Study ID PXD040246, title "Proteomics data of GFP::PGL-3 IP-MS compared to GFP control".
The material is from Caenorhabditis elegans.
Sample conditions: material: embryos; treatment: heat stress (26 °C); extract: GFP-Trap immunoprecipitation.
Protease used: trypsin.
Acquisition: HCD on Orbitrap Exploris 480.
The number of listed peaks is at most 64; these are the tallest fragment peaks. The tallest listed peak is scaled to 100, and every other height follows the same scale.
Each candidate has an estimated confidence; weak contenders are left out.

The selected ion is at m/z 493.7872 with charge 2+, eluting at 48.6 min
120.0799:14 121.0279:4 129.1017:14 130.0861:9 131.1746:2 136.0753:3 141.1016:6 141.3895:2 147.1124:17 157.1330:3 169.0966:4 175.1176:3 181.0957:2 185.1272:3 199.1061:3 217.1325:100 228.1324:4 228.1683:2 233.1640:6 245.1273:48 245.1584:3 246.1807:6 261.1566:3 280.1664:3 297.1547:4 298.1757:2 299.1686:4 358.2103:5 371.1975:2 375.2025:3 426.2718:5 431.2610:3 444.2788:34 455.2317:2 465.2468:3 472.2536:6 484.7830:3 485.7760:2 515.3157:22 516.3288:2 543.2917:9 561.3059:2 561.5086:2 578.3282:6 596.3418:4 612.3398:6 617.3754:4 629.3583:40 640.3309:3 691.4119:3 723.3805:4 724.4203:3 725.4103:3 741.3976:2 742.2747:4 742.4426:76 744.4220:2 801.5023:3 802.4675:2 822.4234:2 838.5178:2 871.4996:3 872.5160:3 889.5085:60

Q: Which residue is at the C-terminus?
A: K = lysine.

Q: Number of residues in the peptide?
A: 9 residues.

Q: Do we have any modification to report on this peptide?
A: None.

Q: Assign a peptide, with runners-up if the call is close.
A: PFLNAPTVK, almost certain

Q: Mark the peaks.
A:
m/z 147.1124: y1
m/z 246.1807: y2
m/z 444.2788: y4
m/z 515.3157: y5
m/z 629.3583: y6
m/z 742.4426: y7
m/z 889.5085: y8
m/z 245.1273: b2
m/z 358.2103: b3
m/z 472.2536: b4
m/z 543.2917: b5
m/z 741.3976: b7
m/z 129.1017: y1-H2O
m/z 130.0861: y1-NH3
m/z 228.1683: y2-H2O
m/z 426.2718: y4-H2O
m/z 612.3398: y6-NH3
m/z 725.4103: y7-NH3
m/z 871.4996: y8-H2O
m/z 455.2317: b4-NH3
m/z 723.3805: b7-H2O
m/z 217.1325: a2
m/z 484.7830: precursor-H2O²⁺
m/z 141.1016: int. AP-CO
m/z 169.0966: int. AP
m/z 181.0957: int. PT-H2O
m/z 199.1061: int. PT
m/z 228.1324: int. LN
m/z 233.1640: int. FL-CO
m/z 261.1566: int. FL
m/z 280.1664: int. PTV-H2O
m/z 298.1757: int. PTV
m/z 299.1686: int. LNA
m/z 375.2025: int. FLN
m/z 120.0799: imm. F

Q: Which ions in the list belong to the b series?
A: b2, b3, b4, b5 and b7.

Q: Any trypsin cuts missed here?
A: Zero.